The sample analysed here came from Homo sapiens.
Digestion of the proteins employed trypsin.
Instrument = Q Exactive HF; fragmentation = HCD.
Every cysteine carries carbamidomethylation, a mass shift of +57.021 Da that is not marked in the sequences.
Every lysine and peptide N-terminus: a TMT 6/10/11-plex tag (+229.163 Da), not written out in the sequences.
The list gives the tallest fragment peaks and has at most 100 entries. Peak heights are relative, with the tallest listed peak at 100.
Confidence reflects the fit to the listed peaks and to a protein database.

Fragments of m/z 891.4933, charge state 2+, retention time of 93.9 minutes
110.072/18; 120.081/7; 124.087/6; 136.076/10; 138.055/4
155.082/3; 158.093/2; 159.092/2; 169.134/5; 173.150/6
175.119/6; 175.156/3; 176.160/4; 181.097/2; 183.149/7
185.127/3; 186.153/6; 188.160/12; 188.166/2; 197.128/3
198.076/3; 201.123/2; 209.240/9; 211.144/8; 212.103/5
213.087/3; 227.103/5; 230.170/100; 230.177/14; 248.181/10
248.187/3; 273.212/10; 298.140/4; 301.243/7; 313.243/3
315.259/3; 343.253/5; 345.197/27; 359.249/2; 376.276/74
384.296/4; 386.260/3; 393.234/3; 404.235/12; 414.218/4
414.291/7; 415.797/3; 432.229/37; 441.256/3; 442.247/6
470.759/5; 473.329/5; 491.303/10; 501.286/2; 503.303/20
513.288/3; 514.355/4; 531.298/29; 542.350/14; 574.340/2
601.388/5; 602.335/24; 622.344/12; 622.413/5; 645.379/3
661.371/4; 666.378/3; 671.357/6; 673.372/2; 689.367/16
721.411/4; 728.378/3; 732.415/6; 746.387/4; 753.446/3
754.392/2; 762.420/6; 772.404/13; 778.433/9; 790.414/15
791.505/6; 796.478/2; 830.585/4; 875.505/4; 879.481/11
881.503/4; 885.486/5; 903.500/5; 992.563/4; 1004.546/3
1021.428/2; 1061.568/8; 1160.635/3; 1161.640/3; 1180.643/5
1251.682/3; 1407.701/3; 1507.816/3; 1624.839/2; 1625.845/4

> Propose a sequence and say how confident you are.
DSVASTITGVMDK
Match probability: 0.99

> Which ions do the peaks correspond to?
376.276,y1
491.303,y2
622.344,y3
721.411,y4
778.433,y5
879.481,y6
992.563,y7
1180.643,y9
1251.682,y10
345.197,b1
432.229,b2
531.298,b3
602.335,b4
689.367,b5
790.414,b6
903.500,b7
1004.546,b8
1061.568,b9
1160.635,b10
359.249,y1-NH3
414.218,b2-H2O
513.288,b3-H2O
671.357,b5-H2O
772.404,b6-H2O
885.486,b7-H2O
404.235,a2
503.303,a3
574.340,a4
661.371,a5
762.420,a6
875.505,a7
230.170,intact tag
1161.640,b10 isotope

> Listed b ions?
b1, b2, b3, b4, b5, b6, b7, b8, b9 and b10.

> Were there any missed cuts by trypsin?
There are none.

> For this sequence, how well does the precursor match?
Calculation gives m/z 891.4896, hence an error of +4.2 ppm.

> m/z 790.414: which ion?
m/z 790.414 is due to b6, that is, the first 6 residues (DSVAST), charge 1+.